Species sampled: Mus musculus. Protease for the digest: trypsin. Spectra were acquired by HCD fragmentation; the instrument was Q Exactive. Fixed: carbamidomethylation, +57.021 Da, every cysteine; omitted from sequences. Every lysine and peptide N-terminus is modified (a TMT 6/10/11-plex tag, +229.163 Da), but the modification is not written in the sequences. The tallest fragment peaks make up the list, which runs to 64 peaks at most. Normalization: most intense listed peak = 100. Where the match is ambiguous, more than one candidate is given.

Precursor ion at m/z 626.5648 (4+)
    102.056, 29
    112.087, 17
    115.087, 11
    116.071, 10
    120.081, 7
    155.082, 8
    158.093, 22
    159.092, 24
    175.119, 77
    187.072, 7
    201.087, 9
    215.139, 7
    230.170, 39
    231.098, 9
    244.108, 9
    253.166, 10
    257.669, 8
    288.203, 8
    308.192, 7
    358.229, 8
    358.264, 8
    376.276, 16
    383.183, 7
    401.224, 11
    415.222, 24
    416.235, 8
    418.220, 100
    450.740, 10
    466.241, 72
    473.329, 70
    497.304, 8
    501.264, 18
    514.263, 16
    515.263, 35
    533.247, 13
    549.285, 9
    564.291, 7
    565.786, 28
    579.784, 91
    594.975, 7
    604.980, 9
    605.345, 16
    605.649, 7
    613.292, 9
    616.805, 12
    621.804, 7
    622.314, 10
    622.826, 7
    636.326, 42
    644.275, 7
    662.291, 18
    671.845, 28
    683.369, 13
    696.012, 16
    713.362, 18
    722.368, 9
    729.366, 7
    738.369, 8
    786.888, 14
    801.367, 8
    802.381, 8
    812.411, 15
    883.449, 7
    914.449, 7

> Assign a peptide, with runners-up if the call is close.
QREGEAEELATELREDGWR, probability 0.99

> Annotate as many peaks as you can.
Imm-E (102.056) | Imm-R-NH3 (112.087) | y1-NH3+ (158.093) | Imm-W (159.092) | y1+ (175.119) | internal EG (187.072) | internal EA (201.087) | cleaved tag (230.170) | internal TE (231.098) | internal GW (244.108) | b2++ (257.669) | b1+ (358.229) | b5++ (415.222) | y3+ (418.220) | b6++ (450.740) | y7++ (466.241) | b2-NH3+ (497.304) | internal LRED (514.263) | b7++ (515.263) | y4+ (533.247) | b8++ (579.784) | y10++ (616.805) | prec-NH3++++ (622.314) | b9++ (636.326) | y5-H2O+ (644.275) | y5+ (662.291) | b10++ (671.845) | b4-NH3+ (683.369) | b16+++ (696.012) | b11-H2O++ (713.362) | b11++ (722.368) | b12++ (786.888) | y6-NH3+ (801.367) | b5-NH3+ (812.411) | b6-NH3+ (883.449) | y7-NH3+ (914.449)